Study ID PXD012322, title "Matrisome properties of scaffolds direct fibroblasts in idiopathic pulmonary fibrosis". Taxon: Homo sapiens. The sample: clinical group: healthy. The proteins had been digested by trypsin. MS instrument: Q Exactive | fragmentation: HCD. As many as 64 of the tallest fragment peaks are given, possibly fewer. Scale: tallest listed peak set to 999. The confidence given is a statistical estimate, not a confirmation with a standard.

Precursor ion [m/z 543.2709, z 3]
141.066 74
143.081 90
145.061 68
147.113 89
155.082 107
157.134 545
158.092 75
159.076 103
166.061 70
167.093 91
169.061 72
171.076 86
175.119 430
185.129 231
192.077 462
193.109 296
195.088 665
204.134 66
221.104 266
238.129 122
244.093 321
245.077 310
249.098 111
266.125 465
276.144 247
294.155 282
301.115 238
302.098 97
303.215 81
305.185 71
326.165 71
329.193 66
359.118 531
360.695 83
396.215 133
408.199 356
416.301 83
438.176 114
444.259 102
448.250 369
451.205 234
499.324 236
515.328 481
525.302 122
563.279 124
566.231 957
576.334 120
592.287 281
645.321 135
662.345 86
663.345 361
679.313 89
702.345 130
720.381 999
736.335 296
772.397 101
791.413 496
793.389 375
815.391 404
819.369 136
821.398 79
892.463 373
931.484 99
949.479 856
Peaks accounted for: {"147.113": "y1 +K", "303.215": "y2 +R", "416.301": "y3 +L", "576.334": "y4 +C[Carbamidomethyl]", "720.381": "y6 +GS", "360.695": "y6^2+", "791.413": "y7 +A", "396.215": "y7^2+", "892.463": "y8 +T", "949.479": "y9 +G", "266.125": "b2 +[Carbamidomethyl]-AH", "451.205": "b4 +GQ", "566.231": "b5 +D", "679.313": "b6 +L", "736.335": "b7 +G", "931.484": "y9-18", "819.369": "b8-18", "238.129": "a2", "301.115": "int(GQD)", "438.176": "int(HGQD)"}
Call: [Carbamidomethyl]-AHGQDLGTAGSC[Carbamidomethyl]LRK - about even, 55%
Neutral mass: 1626.791 Da